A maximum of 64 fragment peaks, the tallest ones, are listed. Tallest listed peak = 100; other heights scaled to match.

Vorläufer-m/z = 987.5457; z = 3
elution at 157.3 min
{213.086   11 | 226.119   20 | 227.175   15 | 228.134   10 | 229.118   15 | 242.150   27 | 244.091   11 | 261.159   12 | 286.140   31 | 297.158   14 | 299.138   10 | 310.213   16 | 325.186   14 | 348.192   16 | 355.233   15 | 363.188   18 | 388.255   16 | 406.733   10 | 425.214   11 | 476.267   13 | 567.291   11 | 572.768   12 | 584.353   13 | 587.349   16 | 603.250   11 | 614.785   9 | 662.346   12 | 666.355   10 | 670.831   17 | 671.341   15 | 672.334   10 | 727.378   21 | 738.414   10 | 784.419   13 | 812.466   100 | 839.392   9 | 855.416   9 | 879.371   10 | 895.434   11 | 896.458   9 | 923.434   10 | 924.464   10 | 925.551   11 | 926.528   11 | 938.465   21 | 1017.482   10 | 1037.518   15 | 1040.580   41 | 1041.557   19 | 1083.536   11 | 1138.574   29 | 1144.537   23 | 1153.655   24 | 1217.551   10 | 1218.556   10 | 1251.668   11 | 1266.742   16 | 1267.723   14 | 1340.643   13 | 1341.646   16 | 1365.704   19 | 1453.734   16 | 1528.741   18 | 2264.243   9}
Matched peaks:
388.255  y4
587.349  y6
812.466  y8
406.733  y8²⁺
925.551  y9
1040.580  y10
1153.655  y11
1266.742  y12
603.250  b6
1144.537  b11
572.768  b11²⁺
1340.643  b13
670.831  b13²⁺
1453.734  b14
727.378  b14²⁺
242.150  internal AAV
244.091  internal AN[Deamidated]G
297.158  internal PQA
310.213  internal PVI
325.186  internal QPV
355.233  internal ILQ
425.214  internal PQAQ
567.291  internal PQAQAA
1341.646  b13 iso1
Peptide call: IAN[Deamidated]GDMLGKDQPVILQLLDLPQAQAAVK (confidence 80%)

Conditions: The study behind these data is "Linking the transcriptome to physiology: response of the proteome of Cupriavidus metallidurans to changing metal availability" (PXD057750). The sample derives from Cupriavidus metallidurans CH34. Ultrasonication, ultracentrifugation into soluble and membrane fractions, SP3 digestion with trypsin/Lys-C, C18 cleanup; 180 min nanoLC gradient, Orbitrap Exploris 480 with FAIMS, label-free. Sample conditions: medium: Tris-buffered mineral salt medium with sodium gluconate. Proteolysis: trypsin. Measured on Orbitrap Exploris 480 (HCD).